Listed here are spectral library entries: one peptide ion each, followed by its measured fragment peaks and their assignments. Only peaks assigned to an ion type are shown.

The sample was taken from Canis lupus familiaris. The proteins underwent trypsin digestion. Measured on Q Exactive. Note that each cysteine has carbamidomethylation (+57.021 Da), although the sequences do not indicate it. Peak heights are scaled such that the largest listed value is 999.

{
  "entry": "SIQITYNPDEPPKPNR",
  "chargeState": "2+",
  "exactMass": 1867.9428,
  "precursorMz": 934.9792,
  "peaks": [[101.072, 377, "Q immonium"], [136.076, 71, "Y immonium"], [173.129, 507, "a2"], [175.119, 409, "y1"], [187.144, 178, "IT-CO internal"], [201.123, 310, "b2"], [213.086, 45, "PD internal"], [214.155, 77, "IQ-CO internal"], [215.139, 207, "IT internal"], [242.150, 140, "IQ internal"], [323.206, 85, "PPK internal"], [329.182, 700, "b3"], [386.214, 268, "y3"], [442.267, 84, "b4"], [525.305, 55, "b5-H2O"], [543.313, 65, "b5"], [708.416, 999, "y6"], [837.457, 331, "y7"], [1049.538, 551, "y9"], [1163.585, 375, "y10"], [1326.651, 294, "y11"], [1427.697, 379, "y12"]]
}
P(correct): 99%

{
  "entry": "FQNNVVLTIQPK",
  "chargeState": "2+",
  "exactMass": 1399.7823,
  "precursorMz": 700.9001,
  "peaks": [[101.071, 96, "Q immonium"], [120.081, 999, "F immonium"], [129.102, 130, "y1-H2O"], [147.113, 71, "y1"], [187.145, 40, "LT-CO internal"], [213.160, 25, "VL internal"], [215.140, 79, "LT internal"], [226.156, 30, "y2-H2O"], [229.094, 64, "NN internal"], [242.150, 38, "IQ internal"], [243.109, 24, "QN internal"], [244.166, 336, "y2"], [259.109, 138, "b2-NH3"], [276.133, 223, "b2"], [313.186, 26, "NVV internal"], [314.206, 32, "VLT internal"], [328.163, 119, "NNV internal"], [343.198, 33, "TIQ internal"], [354.212, 134, "y3-H2O"], [355.198, 137, "y3-NH3"], [372.224, 90, "y3"], [390.177, 27, "b3"], [427.232, 37, "NNVV internal"], [485.306, 22, "y4"], [487.194, 34, "b4-NH3"], [504.221, 23, "b4"], [586.266, 27, "b5-NH3"], [586.353, 78, "y5"], [603.289, 27, "b5"], [798.510, 205, "y7"], [1125.649, 63, "y10"]]
}
P(correct): 99%